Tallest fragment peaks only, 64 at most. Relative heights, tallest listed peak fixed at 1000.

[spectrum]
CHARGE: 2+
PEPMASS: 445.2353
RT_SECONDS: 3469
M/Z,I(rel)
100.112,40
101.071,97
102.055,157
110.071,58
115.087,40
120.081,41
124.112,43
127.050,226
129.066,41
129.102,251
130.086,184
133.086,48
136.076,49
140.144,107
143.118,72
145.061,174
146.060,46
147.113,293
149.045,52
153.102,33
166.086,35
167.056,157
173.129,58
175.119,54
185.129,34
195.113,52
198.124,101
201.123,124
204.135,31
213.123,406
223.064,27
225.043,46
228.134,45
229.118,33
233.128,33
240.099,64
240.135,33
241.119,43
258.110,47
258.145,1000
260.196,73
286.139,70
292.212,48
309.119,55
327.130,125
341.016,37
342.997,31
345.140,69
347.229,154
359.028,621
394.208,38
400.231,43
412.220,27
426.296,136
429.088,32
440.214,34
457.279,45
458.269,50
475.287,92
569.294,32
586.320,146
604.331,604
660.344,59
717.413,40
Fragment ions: 147.11 -> y1 | 260.20 -> y2 | 347.23 -> y3 | 475.29 -> y4 | 604.33 -> y5 | 717.41 -> y6 | 286.14 -> b2 | 129.10 -> y1-H2O | 130.09 -> y1-NH3 | 457.28 -> y4-H2O | 586.32 -> y5-H2O | 145.06 -> a1 | 258.15 -> a2 | 173.13 -> int(SI-CO) | 201.12 -> int(SI) | 240.10 -> int(EQ-H2O) | 258.11 -> int(EQ) | 327.13 -> int(EQS-H2O) | 345.14 -> int(EQS) | 101.07 -> imm Q | 102.06 -> imm E
Candidates, best first: {"[Carbamidomethyl]-DIEQSIK": "likely", "D[Carbamidomethyl]IEQSIK": "long shot"}
Protein match: Annexin A4 (ANXA4, P09525)

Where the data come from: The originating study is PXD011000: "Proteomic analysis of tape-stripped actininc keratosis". Sampled organism(s): Homo sapiens. The study evaluates tape stripping of the stratum corneum as a non-invasive way to profile the skin proteome in actinic keratosis. Tape strips from lesional and normal skin of five patients were analysed by label-free LC-MS/MS, each in two technical replicate injections. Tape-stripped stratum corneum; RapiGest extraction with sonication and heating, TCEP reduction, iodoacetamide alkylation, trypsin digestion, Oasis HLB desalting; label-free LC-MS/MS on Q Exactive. The protein sample was treated with trypsin for digestion. Instrument: Q Exactive (fragmentation by HCD).